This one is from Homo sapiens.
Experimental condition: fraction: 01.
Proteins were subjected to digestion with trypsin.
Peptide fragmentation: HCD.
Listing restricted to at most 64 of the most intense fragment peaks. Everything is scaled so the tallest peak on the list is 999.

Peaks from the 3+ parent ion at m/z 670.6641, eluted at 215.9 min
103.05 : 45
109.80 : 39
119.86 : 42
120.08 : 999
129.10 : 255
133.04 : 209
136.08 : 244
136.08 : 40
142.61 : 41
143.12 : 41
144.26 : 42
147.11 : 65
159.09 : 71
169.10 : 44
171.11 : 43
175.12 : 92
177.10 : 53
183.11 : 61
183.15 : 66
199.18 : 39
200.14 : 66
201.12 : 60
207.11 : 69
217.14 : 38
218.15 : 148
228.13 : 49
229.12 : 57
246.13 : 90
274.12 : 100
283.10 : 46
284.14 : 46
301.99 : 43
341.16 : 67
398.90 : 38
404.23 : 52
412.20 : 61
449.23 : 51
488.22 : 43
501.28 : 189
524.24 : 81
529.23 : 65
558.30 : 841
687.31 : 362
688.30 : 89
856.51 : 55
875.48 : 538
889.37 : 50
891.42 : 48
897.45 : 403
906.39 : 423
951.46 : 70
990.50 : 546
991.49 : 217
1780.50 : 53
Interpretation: FKENDASNIDGFLGPWAK with an M+1 precursor
Match probability: 90%
Mods: none
Cleavages seen: 8 of 17
Protein match: Pre-mRNA-processing factor 17 (CDC40, O60508)
Position in protein: 181-198
Protein's organism: Homo sapiens
Observed mass: 2008.970 Da (M+1 peak)
Order not fixed by the main ion series: F1-N8, G11-L13
Ions assigned: 120.08 [imm(F)] | 129.10 [y1-H2O] | 143.12 [int LG-CO] | 147.11 [y1] | 159.09 [imm(W)] | 171.11 [int LG] | 200.14 [y2-H2O] | 201.12 [y2-NH3] | 218.15 [y2] | 228.13 [int NI] | 229.12 [int ID] | 284.14 [int PW] | 341.16 [int GPW] | 404.23 [y3] | 412.20 [int GPWA] | 501.28 [y4] | 558.30 [y5] | 687.31 [b6-H2O] | 875.48 [y8] | 889.37 [b8-NH3] | 906.39 [b8] | 990.50 [y9]